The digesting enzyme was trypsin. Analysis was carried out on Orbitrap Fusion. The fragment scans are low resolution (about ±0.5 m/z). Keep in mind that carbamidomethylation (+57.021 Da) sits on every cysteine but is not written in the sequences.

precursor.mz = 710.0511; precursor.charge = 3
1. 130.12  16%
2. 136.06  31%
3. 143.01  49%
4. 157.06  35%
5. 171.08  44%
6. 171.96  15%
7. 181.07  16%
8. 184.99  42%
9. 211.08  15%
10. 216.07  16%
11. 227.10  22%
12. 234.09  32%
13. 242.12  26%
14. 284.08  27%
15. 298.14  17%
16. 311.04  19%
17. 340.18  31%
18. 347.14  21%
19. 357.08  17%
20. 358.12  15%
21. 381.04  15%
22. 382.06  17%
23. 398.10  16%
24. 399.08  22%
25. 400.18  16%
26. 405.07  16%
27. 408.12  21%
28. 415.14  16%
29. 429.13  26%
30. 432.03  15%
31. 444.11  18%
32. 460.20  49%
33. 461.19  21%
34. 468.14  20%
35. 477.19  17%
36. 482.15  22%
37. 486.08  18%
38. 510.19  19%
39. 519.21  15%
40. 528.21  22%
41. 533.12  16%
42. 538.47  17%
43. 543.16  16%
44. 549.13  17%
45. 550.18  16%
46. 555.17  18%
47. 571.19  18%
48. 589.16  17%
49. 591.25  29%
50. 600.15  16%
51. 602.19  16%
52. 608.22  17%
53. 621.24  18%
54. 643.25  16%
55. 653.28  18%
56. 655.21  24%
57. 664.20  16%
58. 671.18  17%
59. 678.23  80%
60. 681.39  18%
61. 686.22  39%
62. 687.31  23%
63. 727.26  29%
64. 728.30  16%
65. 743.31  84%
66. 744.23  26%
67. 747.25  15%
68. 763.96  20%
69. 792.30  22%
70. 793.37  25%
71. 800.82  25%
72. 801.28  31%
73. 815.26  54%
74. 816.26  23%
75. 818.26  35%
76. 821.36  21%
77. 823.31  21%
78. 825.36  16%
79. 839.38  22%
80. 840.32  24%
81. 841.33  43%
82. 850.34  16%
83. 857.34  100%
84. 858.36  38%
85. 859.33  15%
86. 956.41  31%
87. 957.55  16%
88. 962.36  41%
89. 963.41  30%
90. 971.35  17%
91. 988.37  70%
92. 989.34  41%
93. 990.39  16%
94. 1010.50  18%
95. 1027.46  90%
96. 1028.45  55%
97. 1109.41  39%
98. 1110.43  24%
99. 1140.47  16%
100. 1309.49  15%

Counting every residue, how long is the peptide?
It has 21 residues.

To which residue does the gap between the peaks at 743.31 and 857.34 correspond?
With a residue mass of 114.04, asparagine (N) matches the gap of 114.03.

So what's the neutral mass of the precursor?
In daltons, 2127.131, from (m/z − 1.00728) × 3.

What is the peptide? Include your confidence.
{"AVASQAQANFIAVNGPELLSK": "99%"}

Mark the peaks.
a2 = 143.01, b2 = 171.08, y2-H2O = 216.07, y2 = 234.09, b3 = 242.12, b4-H2O = 311.04, y3 = 347.14, a5 or y8²⁺ = 429.13, y4 = 460.20, b6-H2O = 510.19, b6 = 528.21, y11²⁺ or y5-H2O = 571.19, y5 = 589.16, y6 = 686.22, b8 = 727.26, b8 M+1 = 728.30, y7 = 743.31, y7 M+1 = 744.23, y15²⁺ = 801.28, b9-H2O = 823.31, y8-H2O = 839.38, y8-NH3 = 840.32, b9 = 841.33, y8 = 857.34, y8 M+1 = 858.36, y9 = 956.41, y9 M+1 = 957.55, b10 = 988.37, b10 M+1 = 989.34, y10 = 1027.46, y10 M+1 = 1028.45, y11 = 1140.47

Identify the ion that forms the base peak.
m/z 857.34 is assigned as y8, that is, the last 8 residues (NGPELLSK), charge 1+.